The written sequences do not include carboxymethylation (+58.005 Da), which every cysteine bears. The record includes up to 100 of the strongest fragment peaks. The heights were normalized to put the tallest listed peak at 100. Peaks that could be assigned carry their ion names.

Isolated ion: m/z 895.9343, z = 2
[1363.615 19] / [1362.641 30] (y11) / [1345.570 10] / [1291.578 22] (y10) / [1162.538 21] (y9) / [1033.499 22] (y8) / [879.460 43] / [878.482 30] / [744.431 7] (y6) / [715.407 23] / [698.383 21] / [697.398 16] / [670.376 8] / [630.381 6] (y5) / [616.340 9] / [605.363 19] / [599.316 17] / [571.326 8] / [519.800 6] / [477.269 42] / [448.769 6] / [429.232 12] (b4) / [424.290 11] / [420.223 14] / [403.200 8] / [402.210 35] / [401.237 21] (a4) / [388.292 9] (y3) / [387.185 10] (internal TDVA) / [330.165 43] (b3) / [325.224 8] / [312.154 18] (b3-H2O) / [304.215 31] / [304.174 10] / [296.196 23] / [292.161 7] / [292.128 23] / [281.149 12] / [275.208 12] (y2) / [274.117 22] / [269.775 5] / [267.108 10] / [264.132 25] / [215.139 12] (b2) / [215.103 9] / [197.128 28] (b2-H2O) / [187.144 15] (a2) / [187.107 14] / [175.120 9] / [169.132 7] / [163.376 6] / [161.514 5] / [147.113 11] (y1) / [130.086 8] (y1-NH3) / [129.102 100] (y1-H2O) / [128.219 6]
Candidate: LTDVAEECQNNQLKK (99%)
PTMs: only the fixed ones | Chemical formula: C73H123N21O29S | Precursor error: +1.4 ppm | Bonds covered: 11 of 14 | Precursor neutral mass: 1789.854 Da | Residues whose order the peaks leave open: L1-T2, C8-Q9, N11-Q12

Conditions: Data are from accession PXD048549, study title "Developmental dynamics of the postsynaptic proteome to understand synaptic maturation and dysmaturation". The study covers Callithrix jacchus and Mus musculus. Sample conditions: health: normal; time: adult; extract: postsynaptic density fraction. The proteins had been digested by trypsin. Mass spectrometer: Q Exactive HF-X. Fragmentation method: HCD.